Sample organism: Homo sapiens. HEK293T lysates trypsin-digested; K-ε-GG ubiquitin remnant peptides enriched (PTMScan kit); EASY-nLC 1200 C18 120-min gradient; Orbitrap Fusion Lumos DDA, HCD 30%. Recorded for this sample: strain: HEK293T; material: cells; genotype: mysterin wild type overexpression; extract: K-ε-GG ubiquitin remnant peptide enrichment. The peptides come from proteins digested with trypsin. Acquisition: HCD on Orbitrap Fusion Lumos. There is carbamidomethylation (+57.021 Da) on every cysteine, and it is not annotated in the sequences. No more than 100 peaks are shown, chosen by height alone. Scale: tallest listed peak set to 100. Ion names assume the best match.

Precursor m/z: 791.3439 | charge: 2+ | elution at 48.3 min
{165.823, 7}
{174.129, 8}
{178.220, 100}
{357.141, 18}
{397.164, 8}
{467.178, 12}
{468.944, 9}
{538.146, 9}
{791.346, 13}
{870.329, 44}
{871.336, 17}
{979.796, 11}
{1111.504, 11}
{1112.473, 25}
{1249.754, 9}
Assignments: 467.178 = y3 +CCK; 870.329 = y7; 1112.473 = y8 +K[GG]; 357.141 = b3 +[Acetyl]-AEN; 791.346 = p^2; 871.336 = y7 iso1
Shortlist: {"[Acetyl]-AENLK[GG]GCSVCCK": "high, 90%"}
Mods: acetylation on the N-terminus and a diglycine remnant of ubiquitin on K5
Theoretical neutral mass: 1580.6745 Da
Share of listed intensity explained: 43%
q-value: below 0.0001
From protein: Histone-lysine N-methyltransferase SUV39H1 (SUV39H1, O43463)
Residues: 2-13
Taxon: Homo sapiens
Order not fixed by the main ion series: A1-N3, G6-V9, C10-K12